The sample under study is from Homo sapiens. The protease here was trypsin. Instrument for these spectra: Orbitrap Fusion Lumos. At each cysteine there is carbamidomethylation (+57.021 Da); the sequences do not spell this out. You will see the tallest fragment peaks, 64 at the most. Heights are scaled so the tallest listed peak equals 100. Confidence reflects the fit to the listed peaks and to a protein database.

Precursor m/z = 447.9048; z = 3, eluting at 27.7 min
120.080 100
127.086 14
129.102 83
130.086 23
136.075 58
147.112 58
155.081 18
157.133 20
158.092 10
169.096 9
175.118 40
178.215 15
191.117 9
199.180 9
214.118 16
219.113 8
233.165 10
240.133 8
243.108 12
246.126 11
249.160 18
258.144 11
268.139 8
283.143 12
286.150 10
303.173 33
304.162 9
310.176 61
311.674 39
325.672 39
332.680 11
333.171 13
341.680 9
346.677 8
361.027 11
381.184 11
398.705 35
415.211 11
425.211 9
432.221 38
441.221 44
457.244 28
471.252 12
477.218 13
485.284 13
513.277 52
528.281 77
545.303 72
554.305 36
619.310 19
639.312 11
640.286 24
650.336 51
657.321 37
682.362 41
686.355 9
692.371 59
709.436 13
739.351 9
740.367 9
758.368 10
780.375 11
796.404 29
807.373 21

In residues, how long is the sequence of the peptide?
10 residues long.

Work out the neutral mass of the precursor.
Taking the proton mass 1.00728 off the m/z and then multiplying by 3 gives 1340.693 Da.

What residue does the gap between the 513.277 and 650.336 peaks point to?
The two peaks differ by 137.059; this matches histidine (H), residue mass 137.059.

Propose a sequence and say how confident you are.
1. QRVEHFLEQR	99%

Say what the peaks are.
120.08 -> immonium F, 158.09 -> y1-NH3, 175.12 -> y1, 268.14 -> b2-NH3, 286.15 -> y2-NH3, 303.17 -> y2, 325.67 -> b5++, 432.22 -> y3, 485.28 -> a4, 513.28 -> b4, 528.28 -> y4-NH3, 545.30 -> y4, 650.34 -> b5, 692.37 -> y5, 780.38 -> b6-NH3

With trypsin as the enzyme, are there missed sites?
1 left uncut: after R2.